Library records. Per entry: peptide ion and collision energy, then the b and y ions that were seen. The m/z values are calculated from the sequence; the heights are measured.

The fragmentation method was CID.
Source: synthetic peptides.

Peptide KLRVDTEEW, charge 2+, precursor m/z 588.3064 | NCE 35
486.261[1000] b8++,
971.516[410] b8+,
612.383[300] b5+,
842.473[300] b7+,
205.097[130] y1+,
564.230[90] y4+,
421.740[70] b7++,
1047.510[70] y8+,
334.140[60] y2+,
398.287[60] b3+,
934.427[50] y7+,
463.182[40] y3+,
497.356[40] b4+,
713.430[40] b6+,
778.325[20] y6+,
357.219[10] b6++

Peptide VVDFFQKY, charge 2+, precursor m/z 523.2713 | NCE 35
847.398[1000] y6+,
182.081[579] y1+,
432.734[456] b7++,
864.461[456] b7+,
310.176[351] y2+,
732.372[298] y5+,
585.303[228] y4+,
199.144[211] b2+,
314.171[193] b3+,
736.366[175] b6+,
424.203[158] y6++,
438.235[123] y3+,
461.239[105] b4+,
608.308[105] b5+,
473.737[35] y7++,
946.467[35] y7+,
293.155[18] y4++

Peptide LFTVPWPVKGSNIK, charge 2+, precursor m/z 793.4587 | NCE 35
1125.646[1000] b10+,
563.324[260] y10++,
842.509[210] y8+,
362.207[90] b3+,
612.859[80] y11++,
663.382[70] y12++,
663.864[50] b12++,
646.388[40] y6+,
1028.589[40] y9+,
261.160[30] b2+,
518.293[30] y5+,
736.917[30] y13++,
1325.758[30] y12+,
1326.720[30] b12+,
461.276[20] b4+,
1224.710[20] y11+,
1439.805[20] b13+,
720.406[10] b13++,
744.408[10] b6+

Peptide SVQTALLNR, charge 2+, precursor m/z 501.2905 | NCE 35
408.240[1000] y7++,
515.330[620] y4+,
402.246[420] y3+,
687.415[380] y6+,
289.162[310] y2+,
815.473[270] y7+,
487.251[250] b5+,
586.367[200] y5+,
600.335[200] b6+,
713.419[150] b7+,
315.166[130] b3+,
187.108[120] b2+,
416.214[120] b4+,
175.119[40] y1+,
457.775[20] y8++,
827.462[20] b8+

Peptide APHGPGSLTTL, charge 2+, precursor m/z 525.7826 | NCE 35
517.252[1000] b6+,
818.416[726] b9+,
460.230[712] b5+,
233.150[466] y2+,
717.368[384] b8+,
334.197[164] y3+,
409.711[151] b9++,
490.264[137] y10++,
745.409[123] y8+,
919.463[123] b10+,
604.284[110] b7+,
306.156[96] b3+,
447.281[96] y4+,
688.388[68] y7+,
363.178[55] b4+,
359.188[27] b8++,
534.313[27] y5+,
882.468[27] y9+,
169.097[14] b2+,
259.130[14] b6++,
441.738[14] y9++

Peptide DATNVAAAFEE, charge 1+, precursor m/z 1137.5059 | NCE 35
861.410[1000] b9+,
990.453[780] b10+,
714.342[520] b8+,
643.305[190] b7+,
637.283[160] y6+,
572.267[70] b6+,
951.442[60] y9+,
566.246[50] y5+,
736.351[30] y7+,
850.394[30] y8+,
501.230[10] b5+,
1022.479[10] y10+

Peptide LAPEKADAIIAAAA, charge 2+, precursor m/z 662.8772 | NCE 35
582.835[1000] b12++,
618.353[670] b13++,
570.817[400] y12++,
547.316[220] b11++,
909.504[150] b9+,
1022.588[100] b10+,
725.383[80] b7+,
416.250[70] y5+,
511.798[70] b10++,
796.420[50] b8+,
1093.625[50] b11+,
610.356[40] b6+,
303.166[30] y4+,
455.256[30] b9++,
600.372[30] y7+,
1164.662[30] b12+,
411.224[20] b4+,
529.334[20] y6+,
539.319[20] b5+,
606.335[20] y13++,
914.531[20] y10+,
1140.626[20] y12+,
232.129[10] y3+,
398.714[10] b8++

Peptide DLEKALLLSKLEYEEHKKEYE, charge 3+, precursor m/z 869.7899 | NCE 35
1061.557[1000] y17++,
1026.038[619] y16++,
969.496[413] y15++,
1125.604[402] y18++,
912.954[337] y14++,
1020.554[250] b17++,
1084.602[196] b18++,
1190.126[185] y19++,
833.415[163] y6+,
1149.123[163] b19++,
783.461[152] b7+,
896.545[152] b8+,
568.261[130] y4+,
696.356[120] y5+,
856.412[120] y13++,
748.849[109] y11++,
962.458[109] y7+,
1254.564[109] y9+,
557.293[98] b5+,
670.377[98] b6+,
812.896[98] y12++,
956.507[98] b16++,
627.786[87] y9++,
1091.500[76] y8+,
1383.606[65] y10+,
983.577[54] b9+,
311.124[43] y2+,
677.403[43] b12++,
692.307[43] y10++,
887.977[43] b15++,
1111.672[43] b10+,
1353.799[43] b12+,
1496.690[43] y11+,
358.161[33] b3+,
486.256[33] b4+,
823.456[33] b14++,
612.882[22] b11++,
758.935[22] b13++,
1224.756[22] b11+,
1230.655[22] b20++,
417.211[11] y6++,
440.166[11] y3+,
481.733[11] y7++,
556.340[11] b10++

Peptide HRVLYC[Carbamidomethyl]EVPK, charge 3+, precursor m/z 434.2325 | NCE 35
479.732[1000] b7++,
529.266[820] b8++,
244.166[370] y2+,
415.211[260] b6++,
506.320[220] b4+,
632.307[190] y5+,
335.195[150] b5++,
343.234[150] y3+,
582.316[130] y9++,
253.664[120] b4++,
577.792[120] b9++,
669.383[120] b5+,
958.456[120] b7+,
472.277[100] y4+,
147.113[80] y1+,
398.189[80] y6++,
795.371[70] y6+,
1057.525[60] b8+,
294.167[50] b2+,
197.121[40] b3++,
316.657[40] y5++,
393.236[30] b3+,
454.731[10] y7++,
829.414[10] b6+

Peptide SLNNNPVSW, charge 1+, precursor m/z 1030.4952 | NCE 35
826.405[1000] b8+,
488.250[730] y4+,
739.373[400] b7+,
543.252[350] b5+,
830.379[230] y7+,
602.293[120] y5+,
716.336[70] y6+,
640.305[50] b6+,
292.129[30] y2+,
391.198[20] y3+,
429.209[20] b4+,
943.463[10] y8+

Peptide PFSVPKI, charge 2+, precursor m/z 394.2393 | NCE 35
543.350[1000] y5+,
245.128[430] b2+,
357.250[420] y3+,
328.692[300] b6++,
690.419[190] y6+,
656.377[180] b6+,
431.229[140] b4+,
528.282[140] b5+,
228.663[120] y4++,
332.160[100] b3+,
132.102[90] y1+,
456.318[70] y4+,
260.197[40] y2+,
345.713[40] y6++

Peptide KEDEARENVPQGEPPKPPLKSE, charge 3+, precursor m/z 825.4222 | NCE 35
741.845[1000] b13++,
992.578[940] y9+,
1071.506[600] b9+,
670.377[470] y6+,
702.380[430] y13++,
496.792[330] y9++,
902.945[270] b16++,
1173.582[270] y21++,
1056.540[260] b19++,
1120.587[240] b20++,
1109.061[220] y20++,
1482.682[210] b13+,
1051.547[180] y19++,
648.813[160] b11++,
1178.642[150] y11+,
536.257[110] b9++,
895.525[110] y8+,
1121.620[110] y10+,
987.026[100] y18++,
677.323[80] b12++,
790.371[80] b14++,
1403.753[80] y13+,
751.914[70] y14++,
951.471[60] b17++,
486.723[50] b8++,
798.472[50] y7+,
972.438[50] b8+,
373.172[40] b3+,
573.251[40] b5+,
584.783[40] b10++,
808.936[40] y15++,
363.187[30] y3+,
729.353[30] b6+,
858.395[30] b7+,
653.854[20] y12++,
258.145[10] b2+,
502.214[10] b4+,
589.824[10] y11++,
873.457[10] y16++,
1168.559[10] b10+,
1296.618[10] b11+,
1306.700[10] y12+